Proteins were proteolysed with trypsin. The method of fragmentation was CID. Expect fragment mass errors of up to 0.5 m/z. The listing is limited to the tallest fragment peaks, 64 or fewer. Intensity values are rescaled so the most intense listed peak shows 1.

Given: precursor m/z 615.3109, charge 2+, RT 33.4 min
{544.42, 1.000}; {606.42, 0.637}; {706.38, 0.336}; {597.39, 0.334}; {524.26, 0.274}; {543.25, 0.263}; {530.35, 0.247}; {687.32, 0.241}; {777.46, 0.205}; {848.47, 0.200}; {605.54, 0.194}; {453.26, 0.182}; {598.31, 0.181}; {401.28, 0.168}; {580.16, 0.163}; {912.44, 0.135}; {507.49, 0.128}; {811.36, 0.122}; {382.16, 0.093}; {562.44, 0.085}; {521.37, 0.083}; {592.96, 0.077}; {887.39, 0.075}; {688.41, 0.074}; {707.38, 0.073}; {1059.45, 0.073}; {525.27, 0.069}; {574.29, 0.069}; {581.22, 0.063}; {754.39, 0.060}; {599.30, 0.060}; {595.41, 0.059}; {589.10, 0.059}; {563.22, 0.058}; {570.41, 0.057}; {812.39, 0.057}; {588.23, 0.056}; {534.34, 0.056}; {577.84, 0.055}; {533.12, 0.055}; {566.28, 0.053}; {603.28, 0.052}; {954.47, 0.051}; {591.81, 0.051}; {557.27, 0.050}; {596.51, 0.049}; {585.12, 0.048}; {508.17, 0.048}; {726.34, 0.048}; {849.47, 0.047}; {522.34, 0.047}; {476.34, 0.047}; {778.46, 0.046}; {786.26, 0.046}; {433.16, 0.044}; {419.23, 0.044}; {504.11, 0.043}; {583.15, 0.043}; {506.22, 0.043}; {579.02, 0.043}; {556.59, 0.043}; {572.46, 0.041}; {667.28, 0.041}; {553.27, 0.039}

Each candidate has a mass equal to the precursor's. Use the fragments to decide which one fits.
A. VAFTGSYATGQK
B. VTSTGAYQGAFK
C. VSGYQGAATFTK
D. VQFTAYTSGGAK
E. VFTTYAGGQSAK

A, sequence VAFTGSYATGQK.

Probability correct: 0.99
Marked peaks:
- 401.28: b4-H2O
- 419.23: b4
- 433.16: y4
- 476.34: b5
- 521.37: y10-H2O++
- 530.35: y10++
- 606.42: p-H2O++
- 667.28: y6
- 726.34: b7
- 754.39: y7
- 811.36: y8
- 812.39: y8 isotope
- 912.44: y9
- 1059.45: y10